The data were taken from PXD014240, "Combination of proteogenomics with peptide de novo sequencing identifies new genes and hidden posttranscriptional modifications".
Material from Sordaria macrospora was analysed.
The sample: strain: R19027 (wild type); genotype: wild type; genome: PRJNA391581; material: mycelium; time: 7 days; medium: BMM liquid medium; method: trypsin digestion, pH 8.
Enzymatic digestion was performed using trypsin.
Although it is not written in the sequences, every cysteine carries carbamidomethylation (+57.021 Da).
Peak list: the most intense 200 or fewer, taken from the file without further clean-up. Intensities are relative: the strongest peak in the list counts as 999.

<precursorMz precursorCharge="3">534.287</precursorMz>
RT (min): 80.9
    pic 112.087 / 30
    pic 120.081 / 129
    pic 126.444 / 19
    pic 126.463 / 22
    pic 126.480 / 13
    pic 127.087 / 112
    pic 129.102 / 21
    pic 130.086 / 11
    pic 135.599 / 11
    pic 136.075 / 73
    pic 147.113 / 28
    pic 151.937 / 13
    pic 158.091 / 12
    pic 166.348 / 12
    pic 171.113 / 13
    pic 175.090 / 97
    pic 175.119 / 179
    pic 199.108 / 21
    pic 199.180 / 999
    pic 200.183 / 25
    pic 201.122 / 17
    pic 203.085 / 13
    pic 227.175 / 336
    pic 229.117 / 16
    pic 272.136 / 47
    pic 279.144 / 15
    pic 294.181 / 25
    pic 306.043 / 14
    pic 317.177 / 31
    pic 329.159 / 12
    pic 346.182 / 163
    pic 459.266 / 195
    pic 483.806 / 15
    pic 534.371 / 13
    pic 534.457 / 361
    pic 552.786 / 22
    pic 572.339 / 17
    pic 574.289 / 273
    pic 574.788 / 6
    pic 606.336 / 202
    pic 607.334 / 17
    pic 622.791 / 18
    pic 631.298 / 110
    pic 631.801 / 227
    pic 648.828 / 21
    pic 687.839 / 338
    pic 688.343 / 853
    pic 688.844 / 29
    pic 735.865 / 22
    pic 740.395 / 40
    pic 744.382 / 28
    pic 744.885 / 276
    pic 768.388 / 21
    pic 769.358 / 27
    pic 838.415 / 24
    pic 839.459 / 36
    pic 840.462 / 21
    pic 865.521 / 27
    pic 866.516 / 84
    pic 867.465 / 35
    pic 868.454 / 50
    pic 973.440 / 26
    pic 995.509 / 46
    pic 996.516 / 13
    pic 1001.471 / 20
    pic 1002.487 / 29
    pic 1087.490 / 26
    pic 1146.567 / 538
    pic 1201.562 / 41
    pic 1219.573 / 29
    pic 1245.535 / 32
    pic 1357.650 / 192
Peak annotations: 175.12 [y1] | 346.18 [y3] | 459.27 [y4] | 606.34 [y5] | 631.30 [y11 2+] | 687.84 [y12 2+] | 744.38 [y13 2+] | 227.18 [b2] | 768.39 [b7] | 995.51 [b9] | 158.09 [y1-NH3] | 272.14 [y2-NH3] | 329.16 [y3-NH3] | 622.79 [y11-NH3 2+] | 1357.65 [y12-NH3] | 735.87 [y13-NH3 2+] | 199.18 [a2] | 740.40 [a7] | 171.11 [int(LG)] | 112.09 [immonium R-NH3] | 120.08 [immonium F] | 136.08 [immonium Y] | 200.18 [a2 isotope] | 607.33 [y5 isotope] | 996.52 [b9 isotope]
Assignment: LLIDGAYVQFLGNR plus a sodium ion in place of a proton (+21.982 Da), site not determined 90%
Protein: Uncharacterized protein (SMACR_05514, A0A8S8ZXK1); Location: 190-203; Organism: Sordaria macrospora